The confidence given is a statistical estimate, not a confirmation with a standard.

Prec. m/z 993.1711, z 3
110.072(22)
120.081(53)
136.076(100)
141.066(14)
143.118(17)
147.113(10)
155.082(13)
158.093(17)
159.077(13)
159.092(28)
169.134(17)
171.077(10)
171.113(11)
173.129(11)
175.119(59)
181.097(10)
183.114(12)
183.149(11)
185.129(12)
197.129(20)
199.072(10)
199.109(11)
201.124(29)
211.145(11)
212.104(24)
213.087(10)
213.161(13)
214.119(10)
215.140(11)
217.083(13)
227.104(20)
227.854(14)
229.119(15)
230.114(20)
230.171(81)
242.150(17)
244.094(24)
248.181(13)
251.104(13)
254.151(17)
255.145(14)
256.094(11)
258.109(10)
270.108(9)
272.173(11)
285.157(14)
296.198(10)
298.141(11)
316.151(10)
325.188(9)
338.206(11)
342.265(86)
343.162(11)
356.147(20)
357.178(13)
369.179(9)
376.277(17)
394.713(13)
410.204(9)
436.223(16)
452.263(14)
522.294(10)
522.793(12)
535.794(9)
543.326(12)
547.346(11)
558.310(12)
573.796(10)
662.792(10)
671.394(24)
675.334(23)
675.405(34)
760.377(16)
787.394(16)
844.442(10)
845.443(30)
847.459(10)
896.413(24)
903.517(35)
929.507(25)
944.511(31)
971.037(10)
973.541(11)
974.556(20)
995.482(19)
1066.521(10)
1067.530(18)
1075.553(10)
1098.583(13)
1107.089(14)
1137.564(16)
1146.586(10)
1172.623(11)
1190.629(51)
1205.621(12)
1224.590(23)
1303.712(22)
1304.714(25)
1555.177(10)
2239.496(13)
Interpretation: [TMT6plex]-IGFQLDASEIYSSLSAAVSYVENER
Estimated confidence: confident
Competing matches: none close
PTMs: a TMT 6/10/11-plex tag on the N-terminus
Calculated mass: 2976.4919 Da
Intensity explained: 38%
Bonds covered: 12 of 24
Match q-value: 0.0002
Protein match: Haloacid dehalogenase-like hydrolase domain-containing protein 2 (15010468, Q9VLM9)
Residues: 59-83
Observed mass: 2976.491 Da
Assignments:
ion	m/z
immonium Y	136.076
cleaved tag	230.171
y1+	175.119
immonium F	120.081
b9+	1190.629
b6+	903.517
b4+	675.405
b10+ M+1	1304.714
y7+	896.413
int(SAA-H2O)	212.104
y11+	1224.590
b10+	1303.712
b7+	974.556
int(SAA)	230.114
y8+	995.482
int(AAV)	242.150
y1-NH3+	158.093
y10+	1137.564
int(QLD)	357.178
b3+	547.346
int(VEN)	343.162
b9-H2O+	1172.623
y9+	1066.521

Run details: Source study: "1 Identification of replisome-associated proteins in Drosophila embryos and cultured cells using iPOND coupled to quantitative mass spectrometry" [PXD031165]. Organism: Drosophila melanogaster. The protease used was trypsin. The fragments were produced by HCD.